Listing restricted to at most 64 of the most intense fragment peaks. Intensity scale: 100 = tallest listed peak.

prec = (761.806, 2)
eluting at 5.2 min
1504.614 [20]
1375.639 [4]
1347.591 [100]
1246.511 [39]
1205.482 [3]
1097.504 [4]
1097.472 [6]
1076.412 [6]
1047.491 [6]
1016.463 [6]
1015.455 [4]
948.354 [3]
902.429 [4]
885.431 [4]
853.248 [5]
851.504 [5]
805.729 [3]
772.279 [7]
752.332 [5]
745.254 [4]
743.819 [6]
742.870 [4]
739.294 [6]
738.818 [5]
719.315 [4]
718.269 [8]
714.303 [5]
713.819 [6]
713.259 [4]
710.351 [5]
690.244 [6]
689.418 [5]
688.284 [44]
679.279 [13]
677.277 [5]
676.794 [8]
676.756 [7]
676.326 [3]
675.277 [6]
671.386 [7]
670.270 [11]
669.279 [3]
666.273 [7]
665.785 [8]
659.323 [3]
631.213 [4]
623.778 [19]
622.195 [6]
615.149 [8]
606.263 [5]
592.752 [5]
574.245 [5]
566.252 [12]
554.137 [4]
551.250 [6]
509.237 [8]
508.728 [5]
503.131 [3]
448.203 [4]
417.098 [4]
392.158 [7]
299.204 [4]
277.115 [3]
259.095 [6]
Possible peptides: {"(+57.02)-LKKEDDDDDDEE": "75%", "LK(+57.02)KEDDDDDDEE": "5%"}
These differ only in where the modification sits.
Peak annotations, taking the likeliest candidate:
y2-H2O 259.095
b2 299.204
b8++ 508.728
b9++ 566.252
y5 622.195
b5 671.386
y11++ 676.756
b11-H2O++ 679.279
b11++ 688.284
b8 1016.463
b10 1246.511

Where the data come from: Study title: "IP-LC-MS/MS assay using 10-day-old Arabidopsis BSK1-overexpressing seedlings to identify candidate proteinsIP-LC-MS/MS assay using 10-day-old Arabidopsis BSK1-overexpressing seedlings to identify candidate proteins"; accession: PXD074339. Sample origin: Arabidopsis thaliana. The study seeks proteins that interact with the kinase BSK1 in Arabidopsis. Sample details: material: seedlings; time: 10 days; extract: anti-GFP immunoprecipitation. Protease: trypsin. The fragmentation method was CID, and the measurements were made on timsTOF Pro.